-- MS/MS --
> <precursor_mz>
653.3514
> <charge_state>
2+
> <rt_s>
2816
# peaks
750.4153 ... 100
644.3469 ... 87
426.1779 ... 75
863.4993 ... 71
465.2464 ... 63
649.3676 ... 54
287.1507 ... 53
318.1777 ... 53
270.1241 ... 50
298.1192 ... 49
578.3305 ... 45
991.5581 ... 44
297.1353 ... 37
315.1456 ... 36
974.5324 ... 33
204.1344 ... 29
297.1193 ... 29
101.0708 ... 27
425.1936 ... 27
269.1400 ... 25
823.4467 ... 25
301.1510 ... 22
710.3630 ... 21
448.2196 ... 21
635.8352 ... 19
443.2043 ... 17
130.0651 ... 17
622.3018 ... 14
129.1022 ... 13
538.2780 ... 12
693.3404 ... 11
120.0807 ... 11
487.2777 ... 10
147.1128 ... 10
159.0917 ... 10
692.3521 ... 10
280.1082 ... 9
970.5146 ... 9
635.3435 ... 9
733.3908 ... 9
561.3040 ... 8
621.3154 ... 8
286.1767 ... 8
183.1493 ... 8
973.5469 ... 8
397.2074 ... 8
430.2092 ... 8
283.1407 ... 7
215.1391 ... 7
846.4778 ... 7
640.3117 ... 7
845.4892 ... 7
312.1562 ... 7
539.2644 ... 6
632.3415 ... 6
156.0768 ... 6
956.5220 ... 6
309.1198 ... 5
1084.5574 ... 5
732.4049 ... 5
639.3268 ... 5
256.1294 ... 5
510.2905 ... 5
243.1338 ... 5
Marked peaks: 147.1128 -> y1 +K, 204.1344 -> y2 +G, 318.1777 -> y3 +N, 465.2464 -> y4 +F, 578.3305 -> y5 +L, 649.3676 -> y6 +A, 750.4153 -> y7 +T, 863.4993 -> y8 +L, 991.5581 -> y9 +Q, 315.1456 -> b2 +QW, 443.2043 -> b3 +Q, 129.1022 -> y1-H2O, 301.1510 -> y3-NH3, 448.2196 -> y4-NH3, 561.3040 -> y5-NH3, 632.3415 -> y6-NH3, 732.4049 -> y7-H2O, 733.3908 -> y7-NH3, 845.4892 -> y8-H2O, 846.4778 -> y8-NH3, 973.5469 -> y9-H2O, 974.5324 -> y9-NH3, 487.2777 -> y9-H2O++, 297.1353 -> b2-H2O, 298.1192 -> b2-NH3, 425.1936 -> b3-H2O, 426.1779 -> b3-NH3, 538.2780 -> b4-H2O, 539.2644 -> b4-NH3, 639.3268 -> b5-H2O, 640.3117 -> b5-NH3, 710.3630 -> b6-H2O, 823.4467 -> b7-H2O, 970.5146 -> b8-H2O, 1084.5574 -> b9-H2O, 101.0708 -> a1, 287.1507 -> a2, 644.3469 -> parent-H2O++, 215.1391 -> LT internal, 286.1767 -> LTA internal, 120.0807 -> imm. F, 159.0917 -> imm. W
Peptide candidates: {"QWQLTALFNGK": "tentative", "QWQITALFNGK": "tentative"}
Mass alone cannot separate the I and L versions.

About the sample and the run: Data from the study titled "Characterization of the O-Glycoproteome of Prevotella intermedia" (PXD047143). The sample was sourced from Prevotella intermedia ATCC 25611 = DSM 20706. Sample conditions: strain: ATCC 25611. Proteins were subjected to digestion with trypsin. Spectrometer: Orbitrap Fusion Lumos.